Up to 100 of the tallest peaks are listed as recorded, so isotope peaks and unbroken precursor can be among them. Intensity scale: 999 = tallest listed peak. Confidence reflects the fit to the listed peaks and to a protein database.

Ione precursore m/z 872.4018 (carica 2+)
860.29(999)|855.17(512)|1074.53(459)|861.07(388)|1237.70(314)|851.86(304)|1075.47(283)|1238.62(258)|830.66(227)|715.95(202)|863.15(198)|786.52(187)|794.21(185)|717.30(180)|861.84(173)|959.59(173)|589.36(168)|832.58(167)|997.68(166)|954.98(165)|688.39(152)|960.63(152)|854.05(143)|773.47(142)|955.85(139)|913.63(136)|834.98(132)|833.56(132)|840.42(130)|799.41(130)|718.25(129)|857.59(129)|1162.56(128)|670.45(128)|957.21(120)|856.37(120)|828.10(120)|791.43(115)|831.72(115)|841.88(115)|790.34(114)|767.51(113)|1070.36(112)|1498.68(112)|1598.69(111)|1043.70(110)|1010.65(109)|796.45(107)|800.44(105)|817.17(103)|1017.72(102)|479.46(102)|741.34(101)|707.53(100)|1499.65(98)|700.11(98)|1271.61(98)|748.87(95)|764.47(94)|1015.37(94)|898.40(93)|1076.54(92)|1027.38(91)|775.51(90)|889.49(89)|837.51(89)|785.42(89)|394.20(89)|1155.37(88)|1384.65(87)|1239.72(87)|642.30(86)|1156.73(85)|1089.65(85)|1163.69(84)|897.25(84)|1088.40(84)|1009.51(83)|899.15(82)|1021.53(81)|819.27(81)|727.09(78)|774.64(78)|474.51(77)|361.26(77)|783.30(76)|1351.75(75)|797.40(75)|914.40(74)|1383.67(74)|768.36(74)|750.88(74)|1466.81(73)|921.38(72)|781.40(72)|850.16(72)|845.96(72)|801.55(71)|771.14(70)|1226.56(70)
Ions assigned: 361.26 (y3 +DVK); 474.51 (y4 +L); 589.36 (y5 +D); 717.30 (y6 +Q); 830.66 (y7 +L); 959.59 (y8 +E); 1074.53 (y9 +D); 1237.70 (y10 +Y); 394.20 (b3 +YDD); 670.45 (b5 +LY); 785.42 (b6 +D); 1027.38 (b8 +EL); 1155.37 (b9 +Q); 1383.67 (b11 +DL); 1498.68 (b12 +D); 1009.51 (b8-H2O); 642.30 (a5); 831.72 (y7 M+1); 1075.47 (y9 M+1); 1238.62 (y10 M+1); 1499.65 (b12 M+1)
Best candidate: YDDLYDELQDLDVK, firm
PTMs: none
Theoretical neutral mass: 1742.7887 Da
Backbone bonds with an ion: 10 of 13
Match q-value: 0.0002
From protein: Complex III subunit VII (KP509_11G078500, A0A8T2TT28)
Location: 35-48
Taxon: Ceratopteris richardii
Measured neutral mass: 1742.789 Da
Order not shown by the fragments: Y1-D3, V13-K14

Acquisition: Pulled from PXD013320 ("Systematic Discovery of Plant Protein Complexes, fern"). Sample organism: Ceratopteris richardii. Conditions of this sample: run type: fraction series; material: frond extract; extract: native extract, size exclusion chromatography. Digestion was done with trypsin. Tandem mass spectra were obtained on Orbitrap Fusion. Fragment m/z values are accurate only to about 0.5.